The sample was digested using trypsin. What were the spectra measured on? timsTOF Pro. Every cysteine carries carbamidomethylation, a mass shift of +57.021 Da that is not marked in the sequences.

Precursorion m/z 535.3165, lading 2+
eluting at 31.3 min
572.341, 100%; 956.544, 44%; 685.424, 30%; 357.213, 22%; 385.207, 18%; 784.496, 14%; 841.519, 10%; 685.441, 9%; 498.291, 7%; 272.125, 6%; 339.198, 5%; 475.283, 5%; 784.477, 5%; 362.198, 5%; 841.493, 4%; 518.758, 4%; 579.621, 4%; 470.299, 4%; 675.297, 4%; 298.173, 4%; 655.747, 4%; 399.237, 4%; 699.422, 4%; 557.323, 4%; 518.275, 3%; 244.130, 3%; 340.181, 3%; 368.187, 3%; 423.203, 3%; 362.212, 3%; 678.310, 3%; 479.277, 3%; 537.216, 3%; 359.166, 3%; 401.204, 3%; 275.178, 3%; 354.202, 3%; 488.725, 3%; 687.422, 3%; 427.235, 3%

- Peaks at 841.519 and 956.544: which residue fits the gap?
  The peaks are 115.025 apart, matching asparagine (N) with deamidation with residue mass 115.027.

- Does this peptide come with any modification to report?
  Yes; deamidation on N2.

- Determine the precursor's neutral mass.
  1068.618 Da [(m/z − 1.00728) × 2].

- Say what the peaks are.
  362.20 y4; 475.28 y5; 572.34 y6; 685.42 y7; 784.50 y8; 841.52 y9; 956.54 y10; 385.21 b4; 498.29 b5; 368.19 b4-NH3; 357.21 a4; 470.30 a5; 272.13 int. N(+0.98)GV

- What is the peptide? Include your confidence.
  LN(+0.98)GVIPISGAK [confident]

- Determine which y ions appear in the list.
  y4, y5, y6, y7, y8, y9 and y10.

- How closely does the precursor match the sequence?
  m/z calculated: 535.3162. Resulting error: +0.5 ppm.

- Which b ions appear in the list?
  b4 and b5.

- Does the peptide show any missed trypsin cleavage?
  No missed sites.